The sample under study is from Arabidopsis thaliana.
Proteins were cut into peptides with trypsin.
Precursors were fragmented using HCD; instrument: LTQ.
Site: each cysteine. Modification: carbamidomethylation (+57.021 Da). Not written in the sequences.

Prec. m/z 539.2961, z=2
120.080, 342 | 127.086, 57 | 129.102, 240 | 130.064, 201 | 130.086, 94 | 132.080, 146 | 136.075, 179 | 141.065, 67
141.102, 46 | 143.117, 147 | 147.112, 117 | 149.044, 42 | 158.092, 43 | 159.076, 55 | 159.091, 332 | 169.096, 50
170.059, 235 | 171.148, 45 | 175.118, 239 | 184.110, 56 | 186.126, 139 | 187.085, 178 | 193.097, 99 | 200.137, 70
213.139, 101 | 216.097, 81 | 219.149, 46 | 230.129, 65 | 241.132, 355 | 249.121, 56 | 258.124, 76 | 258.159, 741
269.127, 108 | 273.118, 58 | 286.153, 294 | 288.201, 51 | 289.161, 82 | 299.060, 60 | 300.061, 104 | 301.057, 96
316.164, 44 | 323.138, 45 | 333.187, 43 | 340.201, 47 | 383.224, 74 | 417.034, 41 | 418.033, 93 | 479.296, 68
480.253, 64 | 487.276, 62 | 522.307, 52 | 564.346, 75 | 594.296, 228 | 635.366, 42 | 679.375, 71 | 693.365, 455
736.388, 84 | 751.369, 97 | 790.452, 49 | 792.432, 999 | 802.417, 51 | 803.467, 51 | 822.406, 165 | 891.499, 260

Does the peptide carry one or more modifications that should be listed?
The answer is no.

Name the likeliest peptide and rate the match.
WVVVNFSAR - very strong

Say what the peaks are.
120.080  F immonium
141.065  int. SA-H2O
158.092  y1-NH3
159.076  int. SA
159.091  W immonium
175.118  y1
258.159  a2
286.153  b2
316.164  y3-NH3
333.187  y3
480.253  y4
594.296  y5
693.365  y6
792.432  y7
891.499  y8

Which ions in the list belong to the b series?
b2.

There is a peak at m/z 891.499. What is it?
That's y8 at m/z 891.499, in other words the last 8 residues (VVVNFSAR), charge 1+.

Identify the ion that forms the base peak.
The annotation at m/z 792.432 is y7, which stands for the last 7 residues (VVNFSAR), charge 1+.